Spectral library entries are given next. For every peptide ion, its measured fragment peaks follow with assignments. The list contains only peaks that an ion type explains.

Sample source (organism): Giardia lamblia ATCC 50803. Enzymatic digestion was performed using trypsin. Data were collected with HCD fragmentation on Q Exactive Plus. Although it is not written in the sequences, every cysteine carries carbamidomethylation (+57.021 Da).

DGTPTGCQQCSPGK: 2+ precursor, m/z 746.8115
* 129.102 21 <y1-18>
* 133.043 8 <imm(C(cam))>
* 147.113 11 <y1>
* 171.113 8 <internal TP-28>
* 181.098 6 <internal TP-18>
* 199.107 7 <internal TP>
* 246.109 5 <a3>
* 274.102 6 <b3>
* 301.187 47 <y3>
* 388.220 9 <y4>
* 548.247 7 <y5>
* 610.265 100 <y11^2>
* 651.783 10 <y12-18^2>
* 1021.414 25 <y9>
* 1122.470 7 <y10>
* 1219.511 28 <y11>
Confidence: 99%

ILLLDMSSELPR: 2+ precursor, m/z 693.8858
* 102.055 21 <imm(E)>
* 104.053 20 <imm(M)>
* 175.119 40 <y1>
* 199.180 78 <a2>
* 227.175 100 <b2>
* 272.171 16 <y2>
* 340.259 24 <b3>
* 342.202 13 <internal LLD>
* 385.255 11 <y3>
* 601.334 14 <y5>
* 688.365 27 <y6>
* 819.404 26 <y7>
* 855.464 12 <b8-18>
* 873.481 79 <b8>
* 934.428 57 <y8>
* 1047.513 40 <y9>
* 1160.599 36 <y10>
Confidence: 99%